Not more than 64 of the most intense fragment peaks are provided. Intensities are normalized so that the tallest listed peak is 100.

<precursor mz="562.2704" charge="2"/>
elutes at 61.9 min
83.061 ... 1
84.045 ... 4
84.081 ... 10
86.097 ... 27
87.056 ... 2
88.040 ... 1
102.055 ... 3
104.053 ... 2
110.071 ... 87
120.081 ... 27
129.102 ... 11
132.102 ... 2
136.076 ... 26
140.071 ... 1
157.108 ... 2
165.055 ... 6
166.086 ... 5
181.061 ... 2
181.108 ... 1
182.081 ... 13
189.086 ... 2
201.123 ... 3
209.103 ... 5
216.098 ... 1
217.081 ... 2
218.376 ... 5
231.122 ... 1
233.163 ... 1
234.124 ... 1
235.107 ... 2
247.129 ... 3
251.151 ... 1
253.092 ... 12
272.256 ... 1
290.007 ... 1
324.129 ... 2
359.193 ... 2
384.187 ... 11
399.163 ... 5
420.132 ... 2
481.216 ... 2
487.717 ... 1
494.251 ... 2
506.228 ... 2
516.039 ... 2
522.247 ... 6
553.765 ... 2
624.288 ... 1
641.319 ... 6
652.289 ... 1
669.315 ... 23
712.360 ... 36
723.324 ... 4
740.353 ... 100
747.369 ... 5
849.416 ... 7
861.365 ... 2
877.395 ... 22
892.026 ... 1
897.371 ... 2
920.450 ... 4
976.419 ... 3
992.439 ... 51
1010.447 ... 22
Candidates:
* RYMAFAHDL: 99%
Theoretical neutral mass: 1122.5280 Da
Precursor mass error: -1.6 ppm
Matched intensity: 72%
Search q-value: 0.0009
From protein: Arylsulfatase A (ARSA, P15289)
Position in protein: 200-208
Explained peaks: immonium L/I at 86.097; immonium D at 88.040; immonium M at 104.053; immonium H at 110.071; immonium F at 120.081; y1 at 132.102; immonium Y at 136.076; int(AH-CO) at 181.108; int(AH) at 209.103; y2 at 247.129; int(HD) at 253.092; int(AHD) at 324.129; y3 at 384.187; b8-H2O^2 at 487.717; a4 at 494.251; b4 at 522.247; a5 at 641.319; b5-NH3 at 652.289; b5 at 669.315; a6 at 712.360; b6-NH3 at 723.324; b6 at 740.353; b8 at 992.439

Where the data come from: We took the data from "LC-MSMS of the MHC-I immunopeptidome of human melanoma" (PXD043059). Species: Homo sapiens. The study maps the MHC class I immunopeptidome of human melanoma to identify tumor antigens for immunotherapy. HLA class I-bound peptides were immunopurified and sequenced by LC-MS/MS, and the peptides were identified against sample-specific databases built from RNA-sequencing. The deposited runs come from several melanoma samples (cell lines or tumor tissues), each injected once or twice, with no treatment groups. Sample conditions: extract: MHC class I immunoprecipitated peptides. The analysis was done without digesting the sample with a protease. The instrument used was orbitrap.